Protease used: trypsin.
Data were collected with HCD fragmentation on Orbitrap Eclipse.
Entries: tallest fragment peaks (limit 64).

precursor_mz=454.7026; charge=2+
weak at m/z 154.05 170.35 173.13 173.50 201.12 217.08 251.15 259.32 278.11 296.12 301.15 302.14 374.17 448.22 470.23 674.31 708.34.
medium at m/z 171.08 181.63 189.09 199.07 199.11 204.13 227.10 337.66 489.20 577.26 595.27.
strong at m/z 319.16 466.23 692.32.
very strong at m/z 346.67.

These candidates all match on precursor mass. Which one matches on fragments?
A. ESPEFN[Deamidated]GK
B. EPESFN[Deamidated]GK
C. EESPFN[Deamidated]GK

It's A: ESPEFN[Deamidated]GK. Ion types: b and y; matched: 7 for A, 4 for B and 3 for C.

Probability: 99%
Marked peaks: a2 (189.09); b2-H2O (199.07); int. PE-CO (199.11); y2 (204.13); b2 (217.08); int. PE (227.10); b3-H2O (296.12); y3-H2O (301.15); y3-NH3 (302.14); y3 (319.16); y6-H2O²⁺ (337.66); y6²⁺ (346.67); int. PEF (374.17); y4-H2O (448.22); y4 (466.23); y5-H2O (577.26); y5 (595.27); y6-H2O (674.31); y6 (692.32)